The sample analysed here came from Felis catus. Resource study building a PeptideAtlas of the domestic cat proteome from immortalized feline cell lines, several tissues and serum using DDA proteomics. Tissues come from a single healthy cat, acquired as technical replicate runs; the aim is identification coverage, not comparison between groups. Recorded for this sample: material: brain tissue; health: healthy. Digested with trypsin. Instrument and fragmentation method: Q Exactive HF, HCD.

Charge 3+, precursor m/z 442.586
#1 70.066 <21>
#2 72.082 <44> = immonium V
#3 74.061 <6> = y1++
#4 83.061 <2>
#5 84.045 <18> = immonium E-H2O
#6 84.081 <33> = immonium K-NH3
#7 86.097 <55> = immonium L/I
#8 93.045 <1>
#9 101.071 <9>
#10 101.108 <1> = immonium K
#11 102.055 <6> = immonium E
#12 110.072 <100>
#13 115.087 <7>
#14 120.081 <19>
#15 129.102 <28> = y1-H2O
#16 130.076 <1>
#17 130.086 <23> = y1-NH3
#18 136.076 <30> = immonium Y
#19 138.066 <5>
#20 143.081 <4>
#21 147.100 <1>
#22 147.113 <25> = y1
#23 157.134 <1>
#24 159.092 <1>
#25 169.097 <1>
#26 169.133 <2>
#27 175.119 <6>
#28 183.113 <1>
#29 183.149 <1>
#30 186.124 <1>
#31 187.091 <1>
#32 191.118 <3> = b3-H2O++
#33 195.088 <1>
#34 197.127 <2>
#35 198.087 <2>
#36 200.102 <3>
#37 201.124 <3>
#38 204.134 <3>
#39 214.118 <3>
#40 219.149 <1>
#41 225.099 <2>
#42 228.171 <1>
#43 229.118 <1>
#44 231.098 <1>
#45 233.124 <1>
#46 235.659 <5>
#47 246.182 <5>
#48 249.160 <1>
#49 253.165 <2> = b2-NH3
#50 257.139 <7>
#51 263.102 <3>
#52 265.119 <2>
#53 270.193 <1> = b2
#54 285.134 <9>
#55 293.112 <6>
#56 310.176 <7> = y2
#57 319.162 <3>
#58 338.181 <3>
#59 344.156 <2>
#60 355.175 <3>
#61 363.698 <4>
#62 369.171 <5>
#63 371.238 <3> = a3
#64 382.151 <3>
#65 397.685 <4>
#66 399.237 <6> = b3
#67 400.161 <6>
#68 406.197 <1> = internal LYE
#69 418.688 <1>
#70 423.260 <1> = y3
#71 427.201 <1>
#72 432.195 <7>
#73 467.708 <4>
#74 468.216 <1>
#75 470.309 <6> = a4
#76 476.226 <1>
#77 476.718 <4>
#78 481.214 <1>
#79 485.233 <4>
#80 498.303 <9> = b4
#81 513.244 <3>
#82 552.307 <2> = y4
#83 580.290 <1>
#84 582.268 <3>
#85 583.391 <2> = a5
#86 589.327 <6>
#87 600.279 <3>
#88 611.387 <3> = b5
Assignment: LREVLYELYK - very high
Calculated mass: 1324.7391 Da
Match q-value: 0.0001
Organism: Felis catus
Measured neutral mass: 1324.736 Da
Order taken from the database: L1-R2